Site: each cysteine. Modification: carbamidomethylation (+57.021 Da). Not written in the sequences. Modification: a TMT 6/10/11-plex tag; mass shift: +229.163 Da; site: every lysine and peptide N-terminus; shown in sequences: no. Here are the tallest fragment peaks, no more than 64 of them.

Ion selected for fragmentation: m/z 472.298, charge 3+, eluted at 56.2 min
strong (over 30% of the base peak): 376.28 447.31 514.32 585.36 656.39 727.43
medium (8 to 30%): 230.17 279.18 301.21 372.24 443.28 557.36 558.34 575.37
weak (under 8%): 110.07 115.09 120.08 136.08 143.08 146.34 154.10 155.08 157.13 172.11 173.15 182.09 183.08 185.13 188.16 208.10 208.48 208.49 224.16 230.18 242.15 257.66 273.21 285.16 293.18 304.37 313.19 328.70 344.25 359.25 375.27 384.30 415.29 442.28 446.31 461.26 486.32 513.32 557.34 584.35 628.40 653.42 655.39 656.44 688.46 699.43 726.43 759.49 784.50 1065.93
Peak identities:
376.28 y(1)
447.31 y(2)
224.16 y(2) 2+
575.37 y(3)
688.46 y(4)
759.49 y(5)
301.21 b(1)
372.24 b(2)
443.28 b(3)
514.32 b(4)
585.36 b(5)
656.39 b(6)
727.43 b(7)
359.25 y(1)-NH3
557.36 y(3)-H2O
558.34 y(3)-NH3
273.21 a(1)
344.25 a(2)
415.29 a(3)
486.32 a(4)
628.40 a(6)
699.43 a(7)
115.09 AA-CO internal
143.08 AA internal
157.13 AL-CO internal
185.13 AL internal
242.15 LQ internal
285.16 AAAA internal
313.19 ALQ internal
230.17 cleaved tag
Peptide: AAAAAAALQAK, secure, 99%
Explained intensity: 87% | Bonds covered: 10 of 10 | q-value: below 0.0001 | Protein: Large ribosomal subunit protein uL4 (RPL4, P36578) | Location: 354-364 | Precursor neutral mass: 1413.872 Da

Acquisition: The origin of the sample is Homo sapiens. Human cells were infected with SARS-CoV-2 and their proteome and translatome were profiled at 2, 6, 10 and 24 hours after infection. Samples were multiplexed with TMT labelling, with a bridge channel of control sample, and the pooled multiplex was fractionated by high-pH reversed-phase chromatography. Enzyme: trypsin. Acquisition: HCD on Q Exactive HF.